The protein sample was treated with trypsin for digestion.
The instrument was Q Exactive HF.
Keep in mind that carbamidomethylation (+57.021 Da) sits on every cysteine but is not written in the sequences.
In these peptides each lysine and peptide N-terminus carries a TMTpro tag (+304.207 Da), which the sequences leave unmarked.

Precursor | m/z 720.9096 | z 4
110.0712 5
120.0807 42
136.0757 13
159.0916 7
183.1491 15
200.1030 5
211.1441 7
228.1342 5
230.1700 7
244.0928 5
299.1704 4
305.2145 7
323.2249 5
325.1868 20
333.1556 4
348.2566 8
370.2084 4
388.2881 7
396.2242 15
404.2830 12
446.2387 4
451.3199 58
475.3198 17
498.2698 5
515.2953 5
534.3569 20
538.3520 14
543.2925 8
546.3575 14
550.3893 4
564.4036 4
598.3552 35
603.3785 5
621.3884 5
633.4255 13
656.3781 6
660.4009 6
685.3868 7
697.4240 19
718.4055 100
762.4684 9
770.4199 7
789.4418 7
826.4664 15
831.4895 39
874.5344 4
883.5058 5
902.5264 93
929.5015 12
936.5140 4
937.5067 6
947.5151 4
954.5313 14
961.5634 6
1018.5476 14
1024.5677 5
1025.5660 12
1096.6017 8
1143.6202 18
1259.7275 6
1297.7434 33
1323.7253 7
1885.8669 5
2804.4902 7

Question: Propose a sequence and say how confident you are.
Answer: VAAGDLAPINAFIGGLAAQEVM(ox)K
Estimated probability: 99%

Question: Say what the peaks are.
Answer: 120.08 imm(F); 183.15 internal PI-28; 200.10 internal AQ; 211.14 internal PI; 228.13 internal IN; 244.09 internal AGD; 299.17 internal INA; 305.21 tag ion; 325.19 internal PIN; 333.16 internal NAF; 396.22 internal APIN; 404.28 b1; 446.24 internal INAF; 451.32 y1; 475.32 b2; 534.36 y2-64; 543.29 internal PINAF; 546.36 b3; 598.36 y2; 603.38 b4; 633.43 y3-64; 656.38 internal PINAFI; 697.42 y3; 718.41 b5; 762.47 y4-64; 826.47 y4; 831.49 b6; 874.53 a7; 902.53 b7; 936.51 y5-18; 937.51 y5-17; 954.53 y5; 961.56 y6-64; 1025.57 y6; 1096.60 y7; 1259.73 y10-64; 1297.74 b11; 1323.73 y10

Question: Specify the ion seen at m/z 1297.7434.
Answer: You are looking at b11 at m/z 1297.7434, which corresponds to the first 11 residues (VAAGDLAPINA), charge 1+.

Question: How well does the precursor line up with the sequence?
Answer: The deviation from the calculated m/z of 720.9092 is +0.6 ppm.